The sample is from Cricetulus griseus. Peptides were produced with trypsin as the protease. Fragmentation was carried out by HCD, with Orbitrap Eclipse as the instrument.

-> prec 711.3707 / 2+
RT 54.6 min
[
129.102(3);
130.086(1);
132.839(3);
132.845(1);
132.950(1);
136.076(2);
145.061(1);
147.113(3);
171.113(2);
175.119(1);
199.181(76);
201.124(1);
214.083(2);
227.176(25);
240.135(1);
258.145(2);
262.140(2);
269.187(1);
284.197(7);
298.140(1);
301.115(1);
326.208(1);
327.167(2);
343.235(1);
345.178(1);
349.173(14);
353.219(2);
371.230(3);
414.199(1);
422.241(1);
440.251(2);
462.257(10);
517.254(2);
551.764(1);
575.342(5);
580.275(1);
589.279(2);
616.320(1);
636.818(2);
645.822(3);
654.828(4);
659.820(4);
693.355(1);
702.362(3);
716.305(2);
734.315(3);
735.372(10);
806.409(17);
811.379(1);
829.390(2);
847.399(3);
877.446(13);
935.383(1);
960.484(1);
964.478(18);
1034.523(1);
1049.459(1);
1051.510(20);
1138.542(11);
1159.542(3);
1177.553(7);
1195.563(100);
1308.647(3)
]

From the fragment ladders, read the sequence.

Neutral mass 1420.727 Da (precursor m/z 711.3707, 2+).

y-ion ladder, read starting at the C-terminus, from H2O plus a proton (19.018):
y1 147.113: +128.095 = K
y2 262.140: +115.027 = D
y3 349.173: +87.033 = S
y4 462.257: +113.084 = L/I
y5 575.342: +113.085 = L/I
y6 735.372: +160.030 = C(+57.02)
y7 806.409: +71.037 = A
y8 877.446: +71.037 = A
y9 964.478: +87.032 = S
y10 1051.510: +87.032 = S
y11 1138.542: +87.032 = S
y12 1195.563: +57.021 = G
y13 1308.647: +113.084 = L/I
Remainder from the last y ion to MH+: 113.09 = L/I

For the b series, read from the N-terminus and start from a proton (1.007):
b2 227.176: +226.169 = tentatively L/I + L/I
b3 284.197: +57.021 = G
b4 371.230: +87.033 = S
b ion 847.399: +476.169 = an unread stretch
b ion 960.484: +113.085 = L/I

Match = LIGSSSAAC(cam)IISDK, mass (calc.) = 1420.723 Da. The steps do not tell L from I, so the letters chosen there are not shown by the ladders.

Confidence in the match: 99%
Annotation:
129.10 → y1-H2O+
130.09 → y1-NH3+
145.06 → internal GS
147.11 → y1+
171.11 → internal IG
199.18 → a2+
201.12 → internal IS
227.18 → b2+
240.14 → internal IGS-H2O
258.15 → internal IGS
262.14 → y2+
284.20 → b3+
343.24 → a4+
345.18 → internal IGSS
349.17 → y3+
353.22 → b4-H2O+
371.23 → b4+
440.25 → b5-H2O+
462.26 → y4+
517.25 → y10-H2O++
575.34 → y5+
589.28 → y12-H2O++
645.82 → y13-H2O++
654.83 → y13++
702.36 → precursor-H2O++
735.37 → y6+
806.41 → y7+
829.39 → b9-H2O+
847.40 → b9+
877.45 → y8+
960.48 → b10+
964.48 → y9+
1051.51 → y10+
1138.54 → y11+
1177.55 → y12-H2O+
1195.56 → y12+
1308.65 → y13+